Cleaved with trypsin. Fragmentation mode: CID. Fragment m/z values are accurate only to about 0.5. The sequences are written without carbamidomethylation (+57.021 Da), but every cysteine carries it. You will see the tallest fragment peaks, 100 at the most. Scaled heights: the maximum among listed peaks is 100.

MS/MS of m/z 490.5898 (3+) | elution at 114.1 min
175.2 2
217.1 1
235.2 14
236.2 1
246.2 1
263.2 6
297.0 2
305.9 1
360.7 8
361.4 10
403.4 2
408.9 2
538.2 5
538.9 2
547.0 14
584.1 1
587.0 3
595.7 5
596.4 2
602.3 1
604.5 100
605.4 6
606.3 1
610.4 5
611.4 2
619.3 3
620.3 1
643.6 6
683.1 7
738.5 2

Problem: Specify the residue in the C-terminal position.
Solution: R, arginine.

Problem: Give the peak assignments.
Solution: 610.4: y5, 547.0: y9++, 604.5: y10++ +D, 263.2: b2 +DF, 619.3: b5 +DQL, 361.4: y6-NH3++, 235.2: a2, 611.4: y5 isotope, 620.3: b5 isotope

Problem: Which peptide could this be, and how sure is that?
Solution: DFDQLLQQVHAR
Confidence: 0.99

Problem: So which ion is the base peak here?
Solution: The identity of the m/z 604.5 peak is y10++: the last 10 residues (DQLLQQVHAR), charge 2+.

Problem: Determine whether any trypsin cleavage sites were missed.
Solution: Zero.

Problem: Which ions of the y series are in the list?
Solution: y5, y9 and y10.

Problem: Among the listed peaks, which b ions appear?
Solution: b2 and b5.